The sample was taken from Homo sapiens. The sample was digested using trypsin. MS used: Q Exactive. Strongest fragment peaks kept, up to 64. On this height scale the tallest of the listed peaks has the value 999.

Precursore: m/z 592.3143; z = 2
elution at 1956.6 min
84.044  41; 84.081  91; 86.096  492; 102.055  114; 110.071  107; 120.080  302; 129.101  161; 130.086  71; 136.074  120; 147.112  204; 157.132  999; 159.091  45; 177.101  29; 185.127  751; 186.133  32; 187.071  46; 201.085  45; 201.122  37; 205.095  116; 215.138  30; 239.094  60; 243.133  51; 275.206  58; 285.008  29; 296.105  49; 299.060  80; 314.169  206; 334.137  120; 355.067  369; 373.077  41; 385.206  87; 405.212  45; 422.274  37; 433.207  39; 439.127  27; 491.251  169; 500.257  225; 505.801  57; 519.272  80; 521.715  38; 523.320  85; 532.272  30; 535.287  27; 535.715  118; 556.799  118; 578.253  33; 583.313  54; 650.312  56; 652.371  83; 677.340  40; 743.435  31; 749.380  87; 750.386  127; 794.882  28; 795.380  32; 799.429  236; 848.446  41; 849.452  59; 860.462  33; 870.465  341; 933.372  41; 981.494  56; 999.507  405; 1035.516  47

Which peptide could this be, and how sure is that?
ALEAFETFKK 0.99

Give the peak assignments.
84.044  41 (immonium E-18); 84.081  91 (immonium K-17); 86.096  492 (immonium L/I); 102.055  114 (immonium E); 110.071  107 (?); 120.080  302 (immonium F); 129.101  161 (y1-18); 130.086  71 (y1-17); 136.074  120 (?); 147.112  204 (y1); 157.132  999 (a2); 159.091  45 (?); 177.101  29 (?); 185.127  751 (b2); 186.133  32 (b2 13C); 187.071  46 (?); 201.085  45 (internal EA); 201.122  37 (?); 205.095  116 (?); 215.138  30 (internal LE-28); 239.094  60 (?); 243.133  51 (internal LE); 275.206  58 (y2); 285.008  29 (?); 296.105  49 (?); 299.060  80 (?); 314.169  206 (b3); 334.137  120 (?); 355.067  369 (?); 373.077  41 (?); 385.206  87 (b4); 405.212  45 (?); 422.274  37 (y3); 433.207  39 (?); 439.127  27 (?); 491.251  169 (y8-18(2+)); 500.257  225 (y8(2+)); 505.801  57 (?); 519.272  80 (?); 521.715  38 (?); 523.320  85 (y4); 532.272  30 (b5); 535.287  27 (?); 535.715  118 (?); 556.799  118 (y9(2+)); 578.253  33 (?); 583.313  54 (prec-18(2+)); 650.312  56 (?); 652.371  83 (?); 677.340  40 (?); 743.435  31 (?); 749.380  87 (?); 750.386  127 (?); 794.882  28 (?); 795.380  32 (?); 799.429  236 (y6); 848.446  41 (?); 849.452  59 (?); 860.462  33 (?); 870.465  341 (y7); 933.372  41 (?); 981.494  56 (y8-18); 999.507  405 (y8); 1035.516  47 (?)